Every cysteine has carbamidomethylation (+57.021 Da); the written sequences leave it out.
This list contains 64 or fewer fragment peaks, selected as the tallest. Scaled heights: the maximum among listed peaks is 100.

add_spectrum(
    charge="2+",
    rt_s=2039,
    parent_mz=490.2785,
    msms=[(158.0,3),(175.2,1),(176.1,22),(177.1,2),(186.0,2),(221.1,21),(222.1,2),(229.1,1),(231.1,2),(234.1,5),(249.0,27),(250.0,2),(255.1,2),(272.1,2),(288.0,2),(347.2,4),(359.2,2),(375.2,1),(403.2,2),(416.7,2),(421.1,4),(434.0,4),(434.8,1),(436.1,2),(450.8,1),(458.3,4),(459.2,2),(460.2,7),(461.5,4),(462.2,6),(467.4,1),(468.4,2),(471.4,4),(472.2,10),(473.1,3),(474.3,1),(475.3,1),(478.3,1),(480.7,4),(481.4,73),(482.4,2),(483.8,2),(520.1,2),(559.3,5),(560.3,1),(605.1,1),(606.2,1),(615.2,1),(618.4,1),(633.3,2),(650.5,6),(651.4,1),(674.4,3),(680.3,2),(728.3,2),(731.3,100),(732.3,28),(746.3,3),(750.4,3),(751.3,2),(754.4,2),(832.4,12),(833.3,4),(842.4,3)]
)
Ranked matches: {"FTGDVLLSK": "99%"}
Formula: C45H74N10O14; Precursor error: +3.9 ppm; Explained intensity: 70%; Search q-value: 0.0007; Cleavage: one end was not made by the enzyme; Order taken from the database: none
Fragment ions: a2 (221.1); y2 (234.1); b2 (249.0); y3 (347.2); y8(2+) (416.7); b4 (421.1); y4 (460.2); prec-18(2+) (481.4); y5 (559.3); y5 13C (560.3); b6 (633.3); y6 (674.4); y7 (731.3); y7 13C (732.3); b7 (746.3); y8 (832.4); b8 (833.3)

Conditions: Sample details: run type: standard; material: synthetic tryptic peptide pool. Spectra were acquired by CID fragmentation; the instrument was Orbitrap Fusion ETD. Fragment masses are of low resolution, good to about 0.5 m/z. The peptides are synthetic standards.